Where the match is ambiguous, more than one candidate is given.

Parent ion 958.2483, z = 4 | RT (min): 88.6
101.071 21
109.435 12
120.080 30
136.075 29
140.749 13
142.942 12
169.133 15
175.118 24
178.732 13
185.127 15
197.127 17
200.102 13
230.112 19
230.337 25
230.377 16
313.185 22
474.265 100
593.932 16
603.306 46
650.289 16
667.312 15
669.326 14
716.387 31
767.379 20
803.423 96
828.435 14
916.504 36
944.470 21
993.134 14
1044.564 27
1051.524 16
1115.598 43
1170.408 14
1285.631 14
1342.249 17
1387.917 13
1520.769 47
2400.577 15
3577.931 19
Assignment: IASAQTNVSALETQVAAAVQALADDYLAQLSLEPTTR 90%
Precursor mass error: -2.7 ppm; Bond coverage: 9 of 36; Species: Homo sapiens; Order not shown by the fragments: I1-A2, S3-L27, P34-T36
Peak identities:
| m/z | ion |
|---|---|
| 175.118 | y1 +R |
| 474.265 | y4 +PTT |
| 603.306 | y5 +E |
| 716.387 | y6 +L |
| 803.423 | y7 +S |
| 916.504 | y8 +L |
| 1044.564 | y9 +Q |
| 1115.598 | y10 +A |
| 185.127 | b2 +IA |
| 200.102 | int(AQ) |
| 230.112 | int(QT) |
| 313.185 | int(QAL) |
| 101.071 | imm(Q) |
| 136.075 | imm(Y) |

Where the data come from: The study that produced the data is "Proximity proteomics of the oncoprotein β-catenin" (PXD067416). This one is from Homo sapiens. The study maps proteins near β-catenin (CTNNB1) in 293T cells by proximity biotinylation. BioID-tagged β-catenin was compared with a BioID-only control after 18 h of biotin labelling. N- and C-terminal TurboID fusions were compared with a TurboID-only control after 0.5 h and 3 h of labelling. Recorded for this sample: strain: HEK293T; material: cells, streptavidin pull-down of biotinylated proteins; treatment: biotin; dose: 500 µM biotin; time: 0.5 h biotin labelling; medium: DMEM with 10% fetal bovine serum. The peptides result from digestion with trypsin. Instrument = LTQ Orbitrap Velos; fragmentation = HCD.